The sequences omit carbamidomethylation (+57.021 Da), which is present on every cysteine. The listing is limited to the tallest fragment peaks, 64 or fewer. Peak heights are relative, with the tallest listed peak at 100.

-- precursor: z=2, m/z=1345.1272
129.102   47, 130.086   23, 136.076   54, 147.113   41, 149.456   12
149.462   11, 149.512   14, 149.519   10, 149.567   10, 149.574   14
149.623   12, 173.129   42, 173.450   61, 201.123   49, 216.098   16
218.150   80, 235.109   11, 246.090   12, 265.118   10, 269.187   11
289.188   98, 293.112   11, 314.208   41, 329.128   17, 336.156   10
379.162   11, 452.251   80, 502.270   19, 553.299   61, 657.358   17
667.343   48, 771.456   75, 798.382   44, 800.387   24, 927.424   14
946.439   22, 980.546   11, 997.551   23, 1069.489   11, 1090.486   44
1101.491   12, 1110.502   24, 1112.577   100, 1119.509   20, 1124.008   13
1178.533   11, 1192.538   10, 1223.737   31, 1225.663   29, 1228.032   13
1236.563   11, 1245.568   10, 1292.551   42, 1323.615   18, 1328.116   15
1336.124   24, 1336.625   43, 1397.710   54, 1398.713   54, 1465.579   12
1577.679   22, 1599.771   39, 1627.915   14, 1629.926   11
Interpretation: not identified

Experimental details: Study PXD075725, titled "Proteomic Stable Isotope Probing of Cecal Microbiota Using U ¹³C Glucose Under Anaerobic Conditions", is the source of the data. Sample conditions: organism: mouse cecal microbiota; treatment: 100% U-13C glucose labelling; medium: deoxygenated M9 medium with 0.3 g/L sodium thioglycolate; setting: anaerobic incubation. Proteins were proteolysed with trypsin. The measurements used Orbitrap Fusion Lumos as the mass spectrometer and HCD for fragmentation.